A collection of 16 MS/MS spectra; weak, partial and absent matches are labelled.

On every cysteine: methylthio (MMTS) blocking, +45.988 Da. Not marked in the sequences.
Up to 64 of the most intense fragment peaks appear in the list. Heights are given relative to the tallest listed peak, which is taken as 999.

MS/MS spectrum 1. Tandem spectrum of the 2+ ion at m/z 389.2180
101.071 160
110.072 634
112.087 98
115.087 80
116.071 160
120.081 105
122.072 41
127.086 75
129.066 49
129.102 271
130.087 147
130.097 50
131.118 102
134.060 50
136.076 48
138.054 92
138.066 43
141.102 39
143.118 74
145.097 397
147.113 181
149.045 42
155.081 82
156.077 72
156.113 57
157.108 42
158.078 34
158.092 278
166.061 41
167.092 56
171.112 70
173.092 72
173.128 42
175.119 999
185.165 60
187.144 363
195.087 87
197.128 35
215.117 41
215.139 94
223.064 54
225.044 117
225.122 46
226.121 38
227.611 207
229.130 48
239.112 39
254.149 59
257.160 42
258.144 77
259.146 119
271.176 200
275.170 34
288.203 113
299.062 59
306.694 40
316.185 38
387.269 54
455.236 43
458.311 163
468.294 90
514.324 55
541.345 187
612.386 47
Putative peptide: TAM[Oxidation]AVLR
Chance of being right: 0.98
Also possible: none in contention
Chemical formula: C32H60N10O10S | Explained intensity: 37%
Peak assignments: {"Imm-R-NH3": 112.087, "a2+": 145.097, "b2-H2O+": 155.081, "y1-H2O+": 157.108, "y1-NH3+": 158.092, "b2+": 173.092, "y1+": 175.119, "y2-NH3+": 271.176, "y2+": 288.203, "y3+": 387.269, "y4+": 458.311, "y5-CH4SO+": 541.345, "y6-CH4SO+": 612.386}

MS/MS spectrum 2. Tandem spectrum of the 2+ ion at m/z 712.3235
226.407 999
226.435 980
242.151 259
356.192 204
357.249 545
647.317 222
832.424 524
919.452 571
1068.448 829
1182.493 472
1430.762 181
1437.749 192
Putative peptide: AGLNCSTENMPIK
Chance of being right: 0.90
Also possible: none in contention
Chemical formula: C57H98N16O20S3 | Explained intensity: 57%
Peak assignments: {"b3+": 242.151, "b4+": 356.192, "y3+": 357.249, "y7+": 832.424, "y8+": 919.452, "y9+": 1068.448, "y10+": 1182.493}

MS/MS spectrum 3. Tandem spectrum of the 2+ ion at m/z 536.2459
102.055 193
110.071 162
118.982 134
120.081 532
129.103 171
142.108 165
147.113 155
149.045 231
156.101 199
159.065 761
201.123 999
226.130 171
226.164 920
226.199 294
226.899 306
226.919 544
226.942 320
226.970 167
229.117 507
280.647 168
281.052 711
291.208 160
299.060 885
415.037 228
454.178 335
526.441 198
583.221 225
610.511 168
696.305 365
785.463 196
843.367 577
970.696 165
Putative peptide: VEFLECSAK
Chance of being right: 0.99
Also possible: none in contention
Chemical formula: C46H74N10O15S2 | Explained intensity: 36%
Peak assignments: {"Imm-E": 102.055, "Imm-F": 120.081, "y1-H2O+": 129.103, "y1+": 147.113, "a2+": 201.123, "b2+": 229.117, "y4+": 454.178, "y5+": 583.221, "y6+": 696.305, "y7+": 843.367}

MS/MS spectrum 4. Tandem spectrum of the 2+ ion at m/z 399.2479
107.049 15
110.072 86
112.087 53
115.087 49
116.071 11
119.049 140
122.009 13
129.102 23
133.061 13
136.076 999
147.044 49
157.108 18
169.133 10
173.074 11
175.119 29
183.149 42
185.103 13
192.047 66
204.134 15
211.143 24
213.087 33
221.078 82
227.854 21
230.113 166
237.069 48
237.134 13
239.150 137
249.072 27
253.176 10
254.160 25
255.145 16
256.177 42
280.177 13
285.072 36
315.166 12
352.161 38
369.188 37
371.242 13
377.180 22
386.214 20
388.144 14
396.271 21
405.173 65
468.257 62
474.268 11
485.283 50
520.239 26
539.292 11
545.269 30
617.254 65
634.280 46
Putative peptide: LPLAAQGK
Chance of being right: 0.90
Also possible: none in contention
Chemical formula: C36H64N10O10 | Explained intensity: 4%
Peak assignments: {"y1-H2O+": 129.102, "a2+": 183.149, "y2+": 204.134, "b2+": 211.143, "y3-NH3+": 315.166, "y5+": 474.268}

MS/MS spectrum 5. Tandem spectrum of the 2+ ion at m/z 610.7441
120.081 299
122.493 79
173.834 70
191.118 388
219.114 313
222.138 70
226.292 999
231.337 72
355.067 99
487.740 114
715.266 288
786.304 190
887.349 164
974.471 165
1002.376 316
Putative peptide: AFDTAGNGYCR
Chance of being right: 0.90
Also possible: none in contention
Chemical formula: C50H73N15O17S2 | Explained intensity: 54%
Peak assignments: {"Imm-F": 120.081, "a2+": 191.118, "b2+": 219.114, "y6+": 715.266, "y7+": 786.304, "y8+": 887.349, "y9+": 1002.376}

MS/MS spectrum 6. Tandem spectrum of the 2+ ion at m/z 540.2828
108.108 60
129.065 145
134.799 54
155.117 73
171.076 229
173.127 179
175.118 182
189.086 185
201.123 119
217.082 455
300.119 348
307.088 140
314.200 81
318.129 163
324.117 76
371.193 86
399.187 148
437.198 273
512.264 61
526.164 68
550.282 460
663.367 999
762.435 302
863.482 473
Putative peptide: TDTVLILCR
Chance of being right: 0.99
Also possible: none in contention
Chemical formula: C45H82N12O14S2 | Explained intensity: 85%
Peak assignments: {"int TV-CO": 173.127, "y1+": 175.118, "a2+": 189.086, "int TV": 201.123, "b2+": 217.082, "b3-H2O+": 300.119, "y2-NH3+": 307.088, "b3+": 318.129, "y2+": 324.117, "b4-H2O+": 399.187, "y3+": 437.198, "b5-H2O+": 512.264, "y4+": 550.282, "y5+": 663.367, "y6+": 762.435, "y7+": 863.482}

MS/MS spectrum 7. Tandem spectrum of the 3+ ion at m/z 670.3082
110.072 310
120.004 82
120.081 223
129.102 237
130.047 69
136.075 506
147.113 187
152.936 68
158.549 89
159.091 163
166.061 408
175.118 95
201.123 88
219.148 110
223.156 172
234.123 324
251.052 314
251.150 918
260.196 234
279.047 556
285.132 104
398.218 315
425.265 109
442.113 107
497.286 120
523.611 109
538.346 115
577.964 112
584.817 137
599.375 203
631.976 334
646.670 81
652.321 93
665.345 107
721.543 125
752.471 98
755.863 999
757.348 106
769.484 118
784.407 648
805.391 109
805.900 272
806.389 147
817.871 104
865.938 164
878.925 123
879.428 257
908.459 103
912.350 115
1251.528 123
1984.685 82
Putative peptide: CEYPAACNALETLLIHR
Chance of being right: 0.90
Also possible: none in contention
Chemical formula: C85H137N23O25S4 | Explained intensity: 28%
Peak assignments: {"Imm-H": 110.072, "Imm-Y": 136.075, "y1+": 175.118, "a2+": 251.052, "b2+": 279.047, "y3+": 425.265, "b3+": 442.113, "y4+": 538.346, "y6+": 752.471, "y14++": 784.407, "y15++": 865.938}

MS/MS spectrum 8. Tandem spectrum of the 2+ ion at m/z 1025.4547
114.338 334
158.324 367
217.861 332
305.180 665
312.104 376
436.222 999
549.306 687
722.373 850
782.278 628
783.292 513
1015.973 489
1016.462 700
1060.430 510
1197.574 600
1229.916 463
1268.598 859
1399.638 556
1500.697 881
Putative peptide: ADCTITMADSDFLALMTGK
Chance of being right: 0.90
Also possible: none in contention
Chemical formula: C85H140N20O30S4 | Explained intensity: 61%
Peak assignments: {"y3+": 305.180, "y4+": 436.222, "y5+": 549.306, "b7+": 782.278, "parent-H2O++": 1016.462, "y11+": 1197.574, "y12+": 1268.598, "y13+": 1399.638, "y14+": 1500.697}

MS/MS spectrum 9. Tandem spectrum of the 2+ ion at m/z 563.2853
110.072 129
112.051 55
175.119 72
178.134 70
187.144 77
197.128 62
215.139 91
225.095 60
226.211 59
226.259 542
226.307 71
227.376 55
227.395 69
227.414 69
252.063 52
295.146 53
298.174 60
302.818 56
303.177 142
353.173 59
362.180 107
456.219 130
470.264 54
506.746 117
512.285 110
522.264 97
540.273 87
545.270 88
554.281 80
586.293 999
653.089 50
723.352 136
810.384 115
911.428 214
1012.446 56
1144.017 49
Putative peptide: LTTSHPGEQR
Chance of being right: 0.99
Also possible: none in contention
Chemical formula: C46H76N16O17 | Explained intensity: 66%
Peak assignments: {"Imm-H": 110.072, "y1+": 175.119, "a2+": 187.144, "b2-H2O+": 197.128, "b2+": 215.139, "b3-H2O+": 298.174, "y2+": 303.177, "y6-H2O++": 353.173, "y6++": 362.180, "y8++": 456.219, "y9++": 506.746, "a5+": 512.285, "b5-H2O+": 522.264, "b5+": 540.273, "parent-H2O++": 554.281, "y5+": 586.293, "y6+": 723.352, "y7+": 810.384, "y8+": 911.428}

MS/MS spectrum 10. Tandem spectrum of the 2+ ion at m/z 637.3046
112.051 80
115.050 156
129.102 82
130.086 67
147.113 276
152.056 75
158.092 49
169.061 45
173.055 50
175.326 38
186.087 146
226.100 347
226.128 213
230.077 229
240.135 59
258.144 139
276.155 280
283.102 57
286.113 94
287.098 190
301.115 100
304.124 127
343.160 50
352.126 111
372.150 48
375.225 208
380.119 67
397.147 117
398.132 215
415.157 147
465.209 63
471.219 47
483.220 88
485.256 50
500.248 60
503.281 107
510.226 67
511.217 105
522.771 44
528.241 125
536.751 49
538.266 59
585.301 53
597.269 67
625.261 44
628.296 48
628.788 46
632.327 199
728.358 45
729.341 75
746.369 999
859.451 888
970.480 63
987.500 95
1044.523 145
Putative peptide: GGDGQINEQVEK
Chance of being right: 0.99
Also possible: none in contention
Chemical formula: C51H84N16O22 | Explained intensity: 77%
Peak assignments: {"b2+": 115.050, "y1-H2O+": 129.102, "y1-NH3+": 130.086, "y1+": 147.113, "int GQ-CO": 158.092, "int GD": 173.055, "int GQ": 186.087, "b3+": 230.077, "y2-H2O+": 258.144, "y2+": 276.155, "b4+": 287.098, "int DGQ": 301.115, "int NEQ": 372.150, "y3+": 375.225, "b5-H2O+": 397.147, "b5-NH3+": 398.132, "b5+": 415.157, "int NEQV": 471.219, "y8-H2O++": 485.256, "a6+": 500.248, "y4+": 503.281, "b6-H2O+": 510.226, "b6-NH3+": 511.217, "y9++": 522.771, "b6+": 528.241, "b7-NH3+": 625.261, "parent-H2O++": 628.296, "parent-NH3++": 628.788, "y5+": 632.327, "y6-H2O+": 728.358, "y6-NH3+": 729.341, "y6+": 746.369, "y7+": 859.451, "y8-NH3+": 970.480, "y8+": 987.500, "y9+": 1044.523}

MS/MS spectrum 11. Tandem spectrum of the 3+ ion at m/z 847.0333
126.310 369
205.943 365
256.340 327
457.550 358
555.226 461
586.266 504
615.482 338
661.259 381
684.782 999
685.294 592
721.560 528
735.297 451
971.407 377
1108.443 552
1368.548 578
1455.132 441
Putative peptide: MPQAPPSLCVTPYPEPSECSWK
Chance of being right: 0.60
Also possible: anything else (confidence 0.40)
Peak assignments: {"y11++": 684.782, "y12++": 735.297, "b9+": 971.407, "y9+": 1108.443, "y11+": 1368.548}

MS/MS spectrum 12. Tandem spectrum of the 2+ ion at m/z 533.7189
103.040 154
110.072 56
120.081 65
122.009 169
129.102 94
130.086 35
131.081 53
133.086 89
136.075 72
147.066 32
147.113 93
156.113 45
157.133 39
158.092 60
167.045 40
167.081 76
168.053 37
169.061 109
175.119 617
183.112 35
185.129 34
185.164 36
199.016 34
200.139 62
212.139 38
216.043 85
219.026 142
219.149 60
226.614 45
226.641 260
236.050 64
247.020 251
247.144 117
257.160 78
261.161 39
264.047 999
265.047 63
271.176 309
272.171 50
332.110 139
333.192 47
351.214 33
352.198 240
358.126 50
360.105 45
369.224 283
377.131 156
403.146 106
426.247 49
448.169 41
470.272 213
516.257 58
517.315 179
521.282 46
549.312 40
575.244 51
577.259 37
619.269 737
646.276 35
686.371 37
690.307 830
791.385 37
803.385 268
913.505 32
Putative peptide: CNLACTPPR
Chance of being right: 0.99
Also possible: none in contention
Chemical formula: C41H71N13O12S4 | Explained intensity: 60%
Peak assignments: {"a1+": 122.009, "int LA-CO": 157.133, "y1-NH3+": 158.092, "y1+": 175.119, "int LA": 185.129, "a2+": 236.050, "b2-NH3+": 247.020, "b2+": 264.047, "y2+": 272.171, "y3-H2O+": 351.214, "y3-NH3+": 352.198, "b3-NH3+": 360.105, "y3+": 369.224, "b3+": 377.131, "b4+": 448.169, "y4+": 470.272, "y5+": 619.269, "y6+": 690.307, "y7+": 803.385}

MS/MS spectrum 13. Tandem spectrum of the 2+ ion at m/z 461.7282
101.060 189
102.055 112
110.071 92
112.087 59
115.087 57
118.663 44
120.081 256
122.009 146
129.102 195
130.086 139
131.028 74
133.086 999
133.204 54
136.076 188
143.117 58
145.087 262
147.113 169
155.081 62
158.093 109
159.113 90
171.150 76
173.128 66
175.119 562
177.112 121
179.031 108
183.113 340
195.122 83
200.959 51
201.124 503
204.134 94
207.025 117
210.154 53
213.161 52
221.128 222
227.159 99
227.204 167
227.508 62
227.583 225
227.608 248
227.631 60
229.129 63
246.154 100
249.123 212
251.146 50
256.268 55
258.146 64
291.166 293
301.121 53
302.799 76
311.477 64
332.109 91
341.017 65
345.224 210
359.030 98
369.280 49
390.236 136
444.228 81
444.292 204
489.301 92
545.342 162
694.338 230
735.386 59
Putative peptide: EVCTVVAR
Chance of being right: 0.99
Also possible: none in contention
Chemical formula: C37H67N11O12S2 | Explained intensity: 25%
Peak assignments: {"a1+": 102.055, "Imm-R-NH3": 112.087, "y1-NH3+": 158.093, "y1+": 175.119, "a2+": 201.124, "y2-NH3+": 229.129, "y2+": 246.154, "y3+": 345.224, "y4+": 444.292, "y5+": 545.342, "y6+": 694.338}

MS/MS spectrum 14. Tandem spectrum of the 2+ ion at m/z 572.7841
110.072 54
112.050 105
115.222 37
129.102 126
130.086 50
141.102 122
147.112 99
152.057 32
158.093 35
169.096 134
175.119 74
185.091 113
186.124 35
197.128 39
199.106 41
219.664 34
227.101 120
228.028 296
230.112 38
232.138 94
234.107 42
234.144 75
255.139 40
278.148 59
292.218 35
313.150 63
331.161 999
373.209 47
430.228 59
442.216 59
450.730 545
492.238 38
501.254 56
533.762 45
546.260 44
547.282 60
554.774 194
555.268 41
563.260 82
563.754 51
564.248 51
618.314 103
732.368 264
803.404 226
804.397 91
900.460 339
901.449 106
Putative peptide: [Acetyl]-TTPANAQNASK
Chance of being right: 0.99
Also possible: none in contention
Chemical formula: C46H77N15O19 | Explained intensity: 39%
Peak assignments: {"y1-H2O+": 129.102, "y1-NH3+": 130.086, "y1+": 147.112, "b2-H2O+": 227.101, "y2+": 234.144, "y9-NH3++": 442.216, "y9++": 450.730, "y10++": 501.254, "y5+": 547.282, "y6+": 618.314, "y7+": 732.368, "y8+": 803.404, "y9+": 900.460}

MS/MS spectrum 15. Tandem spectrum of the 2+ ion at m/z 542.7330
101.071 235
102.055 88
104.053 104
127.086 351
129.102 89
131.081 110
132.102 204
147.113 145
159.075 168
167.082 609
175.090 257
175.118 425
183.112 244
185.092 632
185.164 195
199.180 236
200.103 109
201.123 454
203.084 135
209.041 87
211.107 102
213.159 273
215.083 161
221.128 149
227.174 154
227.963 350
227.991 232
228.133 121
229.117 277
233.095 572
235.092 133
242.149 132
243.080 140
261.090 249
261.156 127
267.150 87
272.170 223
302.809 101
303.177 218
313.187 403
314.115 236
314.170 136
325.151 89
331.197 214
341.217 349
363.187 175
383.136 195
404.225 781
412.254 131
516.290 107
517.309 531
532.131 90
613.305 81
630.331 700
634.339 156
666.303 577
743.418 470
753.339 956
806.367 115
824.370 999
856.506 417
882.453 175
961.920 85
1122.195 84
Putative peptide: EMASCITQR
Chance of being right: 0.99
Also possible: none in contention
Chemical formula: C41H73N13O15S3 | Explained intensity: 37%
Peak assignments: {"Imm-Q": 101.071, "a1+": 102.055, "Imm-M": 104.053, "y1+": 175.118, "a2+": 233.095, "b2-H2O+": 243.080, "b2+": 261.090, "y2+": 303.177, "b3-H2O+": 314.115, "y3+": 404.225, "y4+": 517.309, "y5+": 666.303, "y6+": 753.339, "y7-H2O+": 806.367, "y7+": 824.370}

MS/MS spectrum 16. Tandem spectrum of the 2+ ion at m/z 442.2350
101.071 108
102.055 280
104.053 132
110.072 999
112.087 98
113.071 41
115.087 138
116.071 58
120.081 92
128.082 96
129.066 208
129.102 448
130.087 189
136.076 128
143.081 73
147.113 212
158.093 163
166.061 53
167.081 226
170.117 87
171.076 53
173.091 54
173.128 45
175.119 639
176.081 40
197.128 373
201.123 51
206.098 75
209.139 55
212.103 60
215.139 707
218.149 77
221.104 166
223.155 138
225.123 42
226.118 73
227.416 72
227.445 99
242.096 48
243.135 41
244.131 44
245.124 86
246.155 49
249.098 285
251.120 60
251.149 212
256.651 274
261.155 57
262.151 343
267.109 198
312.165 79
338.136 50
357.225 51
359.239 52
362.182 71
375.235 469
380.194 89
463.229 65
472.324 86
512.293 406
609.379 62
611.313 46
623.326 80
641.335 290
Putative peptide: EIEHLSR
Chance of being right: 0.98
Also possible: none in contention
Chemical formula: C37H62N12O13 | Explained intensity: 60%
Peak assignments: {"a1+": 102.055, "Imm-H": 110.072, "Imm-R-NH3": 112.087, "y1-NH3+": 158.093, "int LS-CO": 173.128, "y1+": 175.119, "int LS": 201.123, "a2+": 215.139, "int HL-CO": 223.155, "b2-H2O+": 225.123, "b2+": 243.135, "y2-NH3+": 245.124, "int EH-H2O": 249.098, "int HL": 251.149, "y4++": 256.651, "y2+": 262.151, "int EH": 267.109, "y5-H2O++": 312.165, "y3-H2O+": 357.225, "int IEH-H2O": 362.182, "y3+": 375.235, "int IEH": 380.194, "y4+": 512.293, "y5-H2O+": 623.326, "y5+": 641.335}

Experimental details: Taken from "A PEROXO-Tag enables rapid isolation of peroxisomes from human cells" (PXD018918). The analysed material came from Homo sapiens. The study introduces a peroxisome-targeted 3XHA epitope tag (PEROXO-Tag) and an anti-HA immunoprecipitation workflow for rapid isolation of peroxisomes from HEK293T cells, characterised by proteomics. The proteins had been digested by trypsin. Run on Q Exactive HF-X.